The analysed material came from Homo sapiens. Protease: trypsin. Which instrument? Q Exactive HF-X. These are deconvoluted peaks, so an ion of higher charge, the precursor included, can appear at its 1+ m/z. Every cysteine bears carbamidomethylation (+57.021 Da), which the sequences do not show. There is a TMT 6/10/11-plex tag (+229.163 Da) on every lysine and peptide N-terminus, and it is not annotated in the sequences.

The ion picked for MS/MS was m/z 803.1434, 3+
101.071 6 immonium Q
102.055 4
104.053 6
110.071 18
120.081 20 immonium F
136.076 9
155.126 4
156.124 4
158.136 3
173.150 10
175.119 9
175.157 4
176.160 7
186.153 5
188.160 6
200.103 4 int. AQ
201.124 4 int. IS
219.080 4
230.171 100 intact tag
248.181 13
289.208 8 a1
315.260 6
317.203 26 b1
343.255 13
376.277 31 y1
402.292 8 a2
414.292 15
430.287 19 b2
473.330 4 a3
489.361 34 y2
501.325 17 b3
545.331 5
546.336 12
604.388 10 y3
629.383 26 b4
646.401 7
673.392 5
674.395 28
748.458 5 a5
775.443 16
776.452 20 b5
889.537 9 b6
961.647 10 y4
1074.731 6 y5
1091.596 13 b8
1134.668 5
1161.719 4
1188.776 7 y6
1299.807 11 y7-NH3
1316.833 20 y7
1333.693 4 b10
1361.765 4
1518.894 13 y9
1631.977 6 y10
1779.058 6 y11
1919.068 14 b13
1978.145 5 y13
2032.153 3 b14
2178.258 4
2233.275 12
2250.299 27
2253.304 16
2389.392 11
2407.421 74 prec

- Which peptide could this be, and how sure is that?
  SLAQFISDQNIKDLK - very high, 99%

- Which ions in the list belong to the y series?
  y1, y2, y3, y4, y5, y6, y7, y9, y10, y11 and y13.

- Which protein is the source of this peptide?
  6-phosphofructo-2-kinase/fructose-2,6-bisphosphatase 4 (PFKFB4, Q16877), residues 284 to 298.

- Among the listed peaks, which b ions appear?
  b1, b2, b3, b4, b5, b6, b8, b10, b13 and b14.

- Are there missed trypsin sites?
  Cleavage did not occur after K12; the total is 1.